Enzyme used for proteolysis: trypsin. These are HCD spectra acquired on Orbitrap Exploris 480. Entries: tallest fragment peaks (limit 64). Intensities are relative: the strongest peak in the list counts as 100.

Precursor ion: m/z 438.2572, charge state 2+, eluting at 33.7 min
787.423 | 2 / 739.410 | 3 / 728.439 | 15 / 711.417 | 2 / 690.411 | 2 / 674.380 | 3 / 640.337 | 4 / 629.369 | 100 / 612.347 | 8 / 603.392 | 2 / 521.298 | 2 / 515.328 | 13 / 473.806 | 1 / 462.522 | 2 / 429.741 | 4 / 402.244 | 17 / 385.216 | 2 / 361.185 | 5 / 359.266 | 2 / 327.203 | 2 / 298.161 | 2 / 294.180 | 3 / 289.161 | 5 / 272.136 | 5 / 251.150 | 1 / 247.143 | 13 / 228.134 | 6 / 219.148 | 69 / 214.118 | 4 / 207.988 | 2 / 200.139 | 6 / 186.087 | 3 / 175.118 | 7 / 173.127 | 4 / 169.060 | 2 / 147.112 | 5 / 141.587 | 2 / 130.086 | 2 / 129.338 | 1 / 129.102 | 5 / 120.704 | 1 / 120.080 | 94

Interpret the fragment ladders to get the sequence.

Neutral mass 874.500 Da (precursor m/z 438.2572, 2+).

Take water plus a proton (19.018) as the start and read the y series from the C-terminus:
y1 175.118: +156.100 = R
y2 289.161: +114.043 = N
y3 402.244: +113.083 = L/I
y4 515.328: +113.084 = L/I
y5 629.369: +114.041 = N
y6 728.439: +99.070 = V
The last y ion falls 147.07 short of MH+, which corresponds to F

b ladder, read from the N-terminal end, beginning with a proton (1.007):
b2 247.143: +246.136 = possibly F + V
b3 361.185: +114.042 = N

Answer: the peptide is FVNIINR, with calculated mass 874.502 Da. The steps do not tell L from I, so the letters chosen there are not shown by the ladders.

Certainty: near certain, 99%
Peak assignments: 120.080 -> immonium F; 175.118 -> y1; 200.139 -> NI-CO internal; 214.118 -> VN internal; 219.148 -> a2; 228.134 -> NI internal; 247.143 -> b2; 272.136 -> y2-NH3; 289.161 -> y2; 327.203 -> VNI internal; 361.185 -> b3; 385.216 -> y3-NH3; 402.244 -> y3; 429.741 -> prec-NH3++; 515.328 -> y4; 612.347 -> y5-NH3; 629.369 -> y5; 711.417 -> y6-NH3; 728.439 -> y6